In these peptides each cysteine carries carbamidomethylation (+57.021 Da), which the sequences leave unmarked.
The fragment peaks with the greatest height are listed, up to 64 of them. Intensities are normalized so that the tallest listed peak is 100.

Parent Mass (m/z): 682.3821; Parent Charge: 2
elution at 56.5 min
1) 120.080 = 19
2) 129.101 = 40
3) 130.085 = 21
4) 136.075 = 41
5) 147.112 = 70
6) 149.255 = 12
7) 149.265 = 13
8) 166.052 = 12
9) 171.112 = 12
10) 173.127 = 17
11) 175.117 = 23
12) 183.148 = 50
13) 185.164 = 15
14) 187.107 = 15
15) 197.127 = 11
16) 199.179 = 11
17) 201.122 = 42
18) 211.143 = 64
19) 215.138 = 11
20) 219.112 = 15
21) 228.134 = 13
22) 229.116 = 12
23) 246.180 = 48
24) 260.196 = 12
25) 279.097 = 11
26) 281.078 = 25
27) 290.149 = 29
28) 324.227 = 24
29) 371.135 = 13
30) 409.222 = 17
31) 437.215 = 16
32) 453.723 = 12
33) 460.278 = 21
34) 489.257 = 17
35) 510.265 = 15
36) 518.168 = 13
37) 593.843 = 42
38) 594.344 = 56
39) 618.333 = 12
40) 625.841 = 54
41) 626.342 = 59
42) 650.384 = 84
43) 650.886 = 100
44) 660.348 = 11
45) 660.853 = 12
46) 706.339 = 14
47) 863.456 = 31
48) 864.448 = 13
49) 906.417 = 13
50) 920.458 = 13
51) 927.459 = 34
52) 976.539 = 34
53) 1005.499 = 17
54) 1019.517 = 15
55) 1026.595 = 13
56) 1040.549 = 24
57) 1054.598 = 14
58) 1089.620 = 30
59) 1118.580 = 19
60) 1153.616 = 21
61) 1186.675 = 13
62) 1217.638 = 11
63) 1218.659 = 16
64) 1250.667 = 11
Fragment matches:
- 147.11: y1 +K
- 246.18: y2 +V
- 927.46: y8
- 1040.55: y9 +L
- 1153.62: y10 +L
- 1250.67: y11 +P
- 625.84: y11(2+)
- 211.14: b2 +IP
- 324.23: b3 +L
- 920.46: b8
- 1019.52: b9 +V
- 1118.58: b10 +V
- 1217.64: b11 +V
- 129.10: y1-H2O
- 130.09: y1-NH3
- 863.46: y8-CH4SO
- 976.54: y9-CH4SO
- 1089.62: y10-CH4SO
- 1186.68: y11-CH4SO
- 593.84: y11-CH4SO(2+)
- 183.15: a2
- 650.38: precursor-CH4SO(2+)
- 594.34: y11-CH4SO(2+) iso1
- 626.34: y11(2+) iso1
- 650.89: precursor-CH4SO(2+) iso1
Putative peptide: IPLLGQEM(+15.99)VVVK plus a sodium ion in place of a proton (+21.982 Da), site not determined
Probability correct: 0.90
Source protein: S-layer protein (slp, Q6M088); Position in protein: 251-262

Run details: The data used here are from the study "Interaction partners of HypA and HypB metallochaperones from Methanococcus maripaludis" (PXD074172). The sample under study is from Methanococcus maripaludis. Strep-tagged bait proteins purified on Strep-Tactin resin; bait-containing fractions combined and processed (some as gel bands); LC-MS/MS on Orbitrap Fusion Lumos. Sample conditions: material: Strep-Tactin affinity-purified protein complexes. Cleaved with trypsin. MS/MS acquired on Orbitrap Fusion Lumos.